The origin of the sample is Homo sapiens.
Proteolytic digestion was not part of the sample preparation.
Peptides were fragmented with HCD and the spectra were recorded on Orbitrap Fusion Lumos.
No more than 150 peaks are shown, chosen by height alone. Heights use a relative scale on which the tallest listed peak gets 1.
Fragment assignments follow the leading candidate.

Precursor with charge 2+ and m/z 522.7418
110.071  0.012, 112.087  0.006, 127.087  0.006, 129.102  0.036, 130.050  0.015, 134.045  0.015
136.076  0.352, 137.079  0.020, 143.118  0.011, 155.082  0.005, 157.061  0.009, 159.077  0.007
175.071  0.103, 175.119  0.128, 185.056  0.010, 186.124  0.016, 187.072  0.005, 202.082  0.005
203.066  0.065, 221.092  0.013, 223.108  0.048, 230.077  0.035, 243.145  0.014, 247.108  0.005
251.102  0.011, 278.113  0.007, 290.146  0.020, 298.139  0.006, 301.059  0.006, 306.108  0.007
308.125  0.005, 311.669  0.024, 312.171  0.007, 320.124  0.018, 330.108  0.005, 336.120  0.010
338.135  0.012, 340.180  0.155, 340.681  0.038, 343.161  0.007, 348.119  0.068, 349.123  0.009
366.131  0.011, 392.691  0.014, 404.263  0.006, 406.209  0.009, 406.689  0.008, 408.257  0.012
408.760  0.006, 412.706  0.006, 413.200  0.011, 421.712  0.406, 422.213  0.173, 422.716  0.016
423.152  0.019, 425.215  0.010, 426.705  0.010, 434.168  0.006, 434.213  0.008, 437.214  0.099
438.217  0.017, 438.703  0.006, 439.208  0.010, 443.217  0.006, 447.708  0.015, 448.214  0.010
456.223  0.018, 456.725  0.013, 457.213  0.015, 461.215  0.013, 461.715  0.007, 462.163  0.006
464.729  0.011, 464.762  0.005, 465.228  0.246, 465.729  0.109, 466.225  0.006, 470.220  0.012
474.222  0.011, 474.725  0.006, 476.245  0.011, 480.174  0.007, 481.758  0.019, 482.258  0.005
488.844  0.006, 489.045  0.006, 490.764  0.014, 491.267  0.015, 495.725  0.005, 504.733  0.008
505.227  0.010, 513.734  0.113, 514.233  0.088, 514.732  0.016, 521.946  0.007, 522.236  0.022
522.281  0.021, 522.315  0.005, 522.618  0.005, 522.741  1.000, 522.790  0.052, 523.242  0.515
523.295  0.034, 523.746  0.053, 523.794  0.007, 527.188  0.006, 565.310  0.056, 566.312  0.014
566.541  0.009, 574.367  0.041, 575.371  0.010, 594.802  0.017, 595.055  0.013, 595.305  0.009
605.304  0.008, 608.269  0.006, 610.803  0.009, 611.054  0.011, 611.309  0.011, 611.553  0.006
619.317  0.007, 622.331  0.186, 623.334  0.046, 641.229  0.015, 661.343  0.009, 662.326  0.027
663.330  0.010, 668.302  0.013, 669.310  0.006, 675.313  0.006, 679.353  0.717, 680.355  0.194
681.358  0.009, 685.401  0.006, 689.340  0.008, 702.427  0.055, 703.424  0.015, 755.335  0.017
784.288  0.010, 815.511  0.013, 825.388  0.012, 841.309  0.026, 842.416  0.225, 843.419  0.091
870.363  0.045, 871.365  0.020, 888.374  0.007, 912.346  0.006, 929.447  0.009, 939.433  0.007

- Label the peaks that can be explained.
  175.119 (y1+ +R); 290.146 (y2+ +D); 437.214 (y3+ +F); 565.310 (y4+ +K); 622.331 (y5+ +G); 311.669 (y5++); 679.353 (y6+ +G); 340.180 (y6++); 842.416 (y7+ +Y); 421.712 (y7++); 929.447 (y8+ +S); 465.228 (y8++); 203.066 (b2+ +DS); 366.131 (b3+ +Y); 423.152 (b4+ +G); 480.174 (b5+ +G); 608.269 (b6+ +K); 755.335 (b7+ +F); 870.363 (b8+ +D); 605.304 (y5-NH3+); 661.343 (y6-H2O+); 662.326 (y6-NH3+); 825.388 (y7-NH3+); 412.706 (y7-H2O++); 413.200 (y7-NH3++); 456.223 (y8-H2O++); 185.056 (b2-H2O+); 348.119 (b3-H2O+); 462.163 (b5-H2O+); 175.071 (a2+); 338.135 (a3+); 513.734 (prec-H2O++); 522.741 (prec++); 186.124 (GK internal); 221.092 (YG internal); 223.108 (SY-CO internal); 243.145 (GGK internal); 251.102 (SY internal); 278.113 (YGG internal); 308.125 (SYG internal); 406.209 (YGGK internal); 112.087 (immonium R-NH3); 136.076 (immonium Y); 137.079 (immonium Y M+1); 312.171 (y5++ M+1); 340.681 (y6++ M+1); 349.123 (b3-H2O+ M+1); 422.213 (y7++ M+1); 422.716 (y7++ M+2); 438.217 (y3+ M+1); 456.725 (y8-H2O++ M+1); 465.729 (y8++ M+1); 514.233 (prec-H2O++ M+1); 514.732 (prec-H2O++ M+2); 523.242 (prec++ M+1); 523.746 (prec++ M+2); 566.312 (y4+ M+1); 623.334 (y5+ M+1); 663.330 (y6-NH3+ M+1); 680.355 (y6+ M+1); 681.358 (y6+ M+2); 843.419 (y7+ M+1); 871.365 (b8+ M+1)

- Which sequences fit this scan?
  DSYGGKFDR
Est. probability: 0.99
Alternative assignments: n/a

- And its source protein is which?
  Serum amyloid P-component (APCS, P02743), residues 157 to 165.

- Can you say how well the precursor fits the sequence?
  The expected m/z is 522.7409, making the error +1.7 ppm.

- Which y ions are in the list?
  y1, y2, y3, y4, y5, y6, y7 and y8.